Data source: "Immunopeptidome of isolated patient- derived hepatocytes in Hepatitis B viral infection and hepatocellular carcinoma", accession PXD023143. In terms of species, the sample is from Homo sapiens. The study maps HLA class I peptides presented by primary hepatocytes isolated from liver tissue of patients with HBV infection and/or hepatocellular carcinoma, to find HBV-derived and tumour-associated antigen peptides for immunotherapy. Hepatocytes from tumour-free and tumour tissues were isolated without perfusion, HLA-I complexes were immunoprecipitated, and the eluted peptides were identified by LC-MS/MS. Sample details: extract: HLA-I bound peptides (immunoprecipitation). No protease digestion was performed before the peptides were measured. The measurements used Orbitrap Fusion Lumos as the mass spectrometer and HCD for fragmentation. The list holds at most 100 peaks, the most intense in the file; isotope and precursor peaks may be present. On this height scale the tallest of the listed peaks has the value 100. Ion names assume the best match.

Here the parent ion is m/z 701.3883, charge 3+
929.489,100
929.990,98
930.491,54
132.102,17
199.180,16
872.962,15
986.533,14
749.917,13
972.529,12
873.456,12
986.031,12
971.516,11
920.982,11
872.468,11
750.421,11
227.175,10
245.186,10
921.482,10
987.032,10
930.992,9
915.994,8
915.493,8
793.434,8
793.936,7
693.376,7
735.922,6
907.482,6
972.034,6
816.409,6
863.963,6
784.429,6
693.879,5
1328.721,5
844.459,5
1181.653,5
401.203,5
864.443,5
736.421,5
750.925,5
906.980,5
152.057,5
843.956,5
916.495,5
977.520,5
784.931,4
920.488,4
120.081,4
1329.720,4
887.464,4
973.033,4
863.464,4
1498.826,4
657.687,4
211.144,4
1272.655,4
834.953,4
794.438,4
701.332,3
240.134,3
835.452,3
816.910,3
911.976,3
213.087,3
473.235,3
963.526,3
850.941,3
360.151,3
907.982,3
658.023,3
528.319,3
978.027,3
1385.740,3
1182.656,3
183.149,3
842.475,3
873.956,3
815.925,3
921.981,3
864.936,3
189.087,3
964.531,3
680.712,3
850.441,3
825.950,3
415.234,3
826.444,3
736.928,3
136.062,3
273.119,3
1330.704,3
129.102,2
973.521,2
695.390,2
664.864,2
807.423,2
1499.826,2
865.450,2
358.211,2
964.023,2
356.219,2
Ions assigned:
y1	132.102
y2	245.186
b2	227.175
b3	356.219
b7	842.475
b8	971.516
b10	1181.653
b11	1328.721
b11^2	664.864
b12	1385.740
b12^2	693.376
b13	1498.826
b13^2	749.917
b14^2	793.434
b15^2	843.956
b16^2	872.468
b17^2	929.489
b18^2	986.031
b14-18^2	784.429
b15-18^2	834.953
b16-18^2	863.464
b17-18^2	920.488
b17-17^2	920.982
b18-17^2	977.520
a2	199.180
precursor-18^3	695.390
int PL-28	183.149
int ST	189.087
int PL	211.144
int TGN	273.119
int PLF	358.211
int STGN	360.151
int PLFG	415.234
int PLFGI	528.319
F immonium	120.081
b12^2 M+1	693.879
b13^2 M+1	750.421
b13^2 M+2	750.925
b14-18^2 M+1	784.931
b14^2 M+1	793.936
b14^2 M+2	794.438
b15-18^2 M+1	835.452
b15^2 M+1	844.459
b16-18^2 M+1	863.963
b16^2 M+1	872.962
b16^2 M+2	873.456
b16^2 M+3	873.956
b17-17^2 M+1	921.482
b17-17^2 M+2	921.981
b17^2 M+1	929.990
b17^2 M+2	930.491
b17^2 M+3	930.992
b18-17^2 M+1	978.027
b18^2 M+1	986.533
b18^2 M+2	987.032
b10 M+1	1182.656
b11 M+1	1329.720
b13 M+1	1499.826
Shortlist:
  ILESDRKEPLFGISTGNLI (prob. 0.99)
Formula: C94H156N24O30
Mass error: +0.5 ppm
Intensity explained: 78%
Cleavages seen: 13 of 18
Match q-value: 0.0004
Protein's organism: Homo sapiens
Order not shown by the fragments: S4-K7, P9-L10